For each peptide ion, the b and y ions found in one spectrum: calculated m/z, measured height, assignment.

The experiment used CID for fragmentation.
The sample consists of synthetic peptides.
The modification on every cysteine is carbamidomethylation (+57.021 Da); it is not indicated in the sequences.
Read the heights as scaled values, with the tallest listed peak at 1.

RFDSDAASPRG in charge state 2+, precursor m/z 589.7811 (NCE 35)
1022.454 : 0.07 "y10";
947.422 : 0.06 "b9";
875.385 : 0.12 "y9";
850.369 : 0.21 "b8";
763.337 : 0.08 "b7";
760.358 : 0.41 "y8";
692.300 : 0.04 "b6";
673.326 : 0.04 "y7";
621.263 : 0.61 "b5";
558.299 : 1.00 "y6";
552.265 : 0.24 "b10++";
511.731 : 0.34 "y10++";
506.236 : 0.14 "b4";
487.262 : 0.17 "y5";
474.215 : 0.13 "b9++";
438.196 : 0.02 "y9++";
419.204 : 0.40 "b3";
416.225 : 0.04 "y4";
380.683 : 0.03 "y8++";
329.193 : 0.04 "y3";
304.177 : 0.04 "b2";
279.653 : 0.01 "y6++"

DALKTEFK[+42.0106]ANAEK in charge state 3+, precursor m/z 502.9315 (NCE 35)
849.446 : 0.01 "y7";
805.409 : 0.03 "b7";
702.378 : 0.07 "y6";
696.380 : 0.02 "y12++";
680.841 : 0.07 "b12++";
660.862 : 1.00 "y11++";
658.341 : 0.08 "b6";
616.320 : 0.36 "b11++";
604.320 : 0.34 "y10++";
580.801 : 0.01 "b10++";
540.272 : 0.04 "y9++";
532.273 : 0.38 "y5";
523.779 : 0.06 "b9++";
488.261 : 0.33 "b8++";
461.235 : 0.10 "y4";
428.250 : 0.02 "b4";
425.227 : 0.09 "y7++";
403.208 : 0.02 "b7++";
351.693 : 0.04 "y6++";
347.193 : 0.02 "y3";
329.674 : 0.01 "b6++";
300.155 : 0.05 "b3";
276.155 : 0.04 "y2";
266.640 : 0.01 "y5++";
231.121 : 0.01 "y4++";
187.071 : 0.10 "b2";
147.113 : 0.02 "y1"

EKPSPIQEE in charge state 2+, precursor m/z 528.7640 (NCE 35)
909.468 : 0.09 "b8";
799.383 : 1.00 "y7";
780.425 : 0.13 "b7";
702.330 : 0.05 "y6";
652.366 : 0.13 "b6";
615.298 : 0.34 "y5";
518.246 : 0.02 "y4";
464.243 : 0.05 "y8++";
455.237 : 0.07 "b8++";
442.230 : 0.07 "b4";
405.162 : 0.31 "y3";
355.198 : 0.25 "b3";
277.103 : 0.12 "y2";
258.145 : 0.05 "b2"

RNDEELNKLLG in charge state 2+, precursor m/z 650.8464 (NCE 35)
999.485 : 0.34 "b8";
915.515 : 0.05 "y8";
871.390 : 0.28 "b7";
786.472 : 0.01 "y7";
757.348 : 0.23 "b6";
644.263 : 0.07 "b5";
613.330 : 0.84 "b10++";
556.788 : 1.00 "b9++";
544.345 : 0.02 "y5";
515.774 : 0.03 "y9++";
515.221 : 0.08 "b4";
500.246 : 0.08 "b8++";
430.302 : 0.03 "y4";
386.178 : 0.08 "b3";
302.207 : 0.01 "y3"

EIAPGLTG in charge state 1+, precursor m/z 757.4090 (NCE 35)
682.377 : 0.15 "b7";
581.329 : 0.19 "b6";
515.282 : 0.18 "y6";
444.245 : 1.00 "y5";
290.171 : 0.01 "y3"

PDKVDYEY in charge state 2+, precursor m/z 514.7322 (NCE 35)
931.404 : 0.19 "y7";
847.383 : 1.00 "b7";
816.377 : 0.17 "y6";
718.341 : 0.37 "b6";
688.282 : 0.04 "y5";
589.214 : 0.03 "y4";
555.277 : 0.45 "b5";
474.187 : 0.17 "y3";
466.206 : 0.01 "y7++";
440.250 : 0.21 "b4";
424.195 : 0.85 "b7++";
408.692 : 0.08 "y6++";
359.674 : 0.11 "b6++";
341.182 : 0.13 "b3";
311.124 : 0.07 "y2";
213.087 : 0.07 "b2";
182.081 : 0.37 "y1"

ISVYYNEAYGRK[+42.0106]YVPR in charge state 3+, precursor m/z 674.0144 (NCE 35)
953.976 : 0.50 "y15++";
923.462 : 0.01 "b15++";
910.460 : 0.96 "y14++";
874.936 : 0.02 "b14++";
860.926 : 1.00 "y13++";
825.402 : 0.02 "b13++";
779.394 : 0.59 "y12++";
743.870 : 0.02 "b12++";
704.409 : 0.02 "y5";
697.862 : 0.12 "y11++";
658.817 : 0.02 "b11++";
640.841 : 0.06 "y10++";
626.318 : 0.01 "b5";
576.320 : 0.06 "y9++";
540.801 : 0.04 "y8++";
534.303 : 0.03 "y4";
463.255 : 0.03 "b4";
459.269 : 0.05 "y7++";
371.240 : 0.01 "y3";
300.192 : 0.02 "b3";
267.655 : 0.01 "y4++";
201.123 : 0.03 "b2"